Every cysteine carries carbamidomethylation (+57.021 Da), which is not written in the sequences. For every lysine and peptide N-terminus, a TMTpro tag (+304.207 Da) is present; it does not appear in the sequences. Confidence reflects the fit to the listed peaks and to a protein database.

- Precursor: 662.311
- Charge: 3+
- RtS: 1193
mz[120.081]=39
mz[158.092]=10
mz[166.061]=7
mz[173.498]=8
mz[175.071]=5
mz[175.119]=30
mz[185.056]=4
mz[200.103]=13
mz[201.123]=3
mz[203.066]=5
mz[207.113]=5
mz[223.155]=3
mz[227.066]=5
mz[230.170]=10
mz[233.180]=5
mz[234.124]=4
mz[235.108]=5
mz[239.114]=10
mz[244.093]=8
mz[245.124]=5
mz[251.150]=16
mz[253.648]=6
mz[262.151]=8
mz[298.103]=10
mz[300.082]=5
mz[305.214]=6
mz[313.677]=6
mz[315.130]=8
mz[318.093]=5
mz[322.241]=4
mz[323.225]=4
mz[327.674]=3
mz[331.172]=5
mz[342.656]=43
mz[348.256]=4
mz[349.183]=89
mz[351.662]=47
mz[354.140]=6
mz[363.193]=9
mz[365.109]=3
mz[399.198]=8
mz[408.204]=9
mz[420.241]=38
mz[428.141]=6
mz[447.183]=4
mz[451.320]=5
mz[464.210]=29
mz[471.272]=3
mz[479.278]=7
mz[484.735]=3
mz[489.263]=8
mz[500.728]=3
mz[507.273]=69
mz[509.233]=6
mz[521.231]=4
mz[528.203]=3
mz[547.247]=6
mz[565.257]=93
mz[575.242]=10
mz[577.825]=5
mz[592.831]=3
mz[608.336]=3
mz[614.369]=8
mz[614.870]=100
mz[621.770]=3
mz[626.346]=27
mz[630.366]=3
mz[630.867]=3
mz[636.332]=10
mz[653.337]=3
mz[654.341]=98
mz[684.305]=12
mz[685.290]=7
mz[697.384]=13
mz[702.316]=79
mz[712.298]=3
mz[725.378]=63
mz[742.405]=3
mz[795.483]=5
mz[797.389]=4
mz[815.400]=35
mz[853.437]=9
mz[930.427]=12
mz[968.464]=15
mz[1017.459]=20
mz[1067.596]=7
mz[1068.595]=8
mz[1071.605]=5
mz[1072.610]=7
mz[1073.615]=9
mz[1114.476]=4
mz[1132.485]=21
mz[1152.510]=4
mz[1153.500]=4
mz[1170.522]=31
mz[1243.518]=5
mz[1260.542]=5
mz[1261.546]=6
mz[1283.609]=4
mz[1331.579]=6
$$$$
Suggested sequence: DSFAQDSDIHTDSSR
ID confidence: very high
Mods: only the fixed ones
Chemical formula: C75[13C]7H126N22[15N]2O33
Stretches of unproven order: none
Peaks accounted for: [(175.119, "y1"), (262.151, "y2"), (349.183, "y3"), (464.210, "y4"), (565.257, "y5"), (702.316, "y6"), (351.662, "y6^2"), (815.400, "y7"), (408.204, "y7^2"), (930.427, "y8"), (1017.459, "y9"), (509.233, "y9^2"), (1132.485, "y10"), (1260.542, "y11"), (1331.579, "y12"), (420.241, "b1"), (507.273, "b2"), (654.341, "b3"), (725.378, "b4"), (853.437, "b5"), (968.464, "b6"), (1170.522, "b8"), (1283.609, "b9"), (158.092, "y1-NH3"), (245.124, "y2-NH3"), (331.172, "y3-H2O"), (447.183, "y4-NH3"), (547.247, "y5-H2O"), (684.305, "y6-H2O"), (685.290, "y6-NH3"), (342.656, "y6-H2O^2"), (797.389, "y7-H2O"), (399.198, "y7-H2O^2"), (1114.476, "y10-H2O"), (1243.518, "y11-NH3"), (621.770, "y11-H2O^2"), (489.263, "b2-H2O"), (636.332, "b3-H2O"), (1152.510, "b8-H2O"), (1153.500, "b8-NH3"), (479.278, "a2"), (626.346, "a3"), (697.384, "a4"), (175.071, "int SS"), (185.056, "int DS-H2O"), (200.103, "int AQ"), (203.066, "int DS"), (207.113, "int SF-CO"), (223.155, "int IH-CO"), (235.108, "int SF"), (239.114, "int HT"), (244.093, "int QD"), (251.150, "int IH"), (300.082, "int DSD-H2O"), (315.130, "int AQD"), (318.093, "int DSD"), (354.140, "int HTD"), (120.081, "immonium F"), (305.214, "intact tag"), (1261.546, "y11 13C")]

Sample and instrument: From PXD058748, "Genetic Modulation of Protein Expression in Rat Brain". Sample species: Rattus norvegicus. Recorded for this sample: material: whole brain. Peptides were generated by digestion with trypsin. The measurements used Orbitrap Fusion as the mass spectrometer and HCD for fragmentation.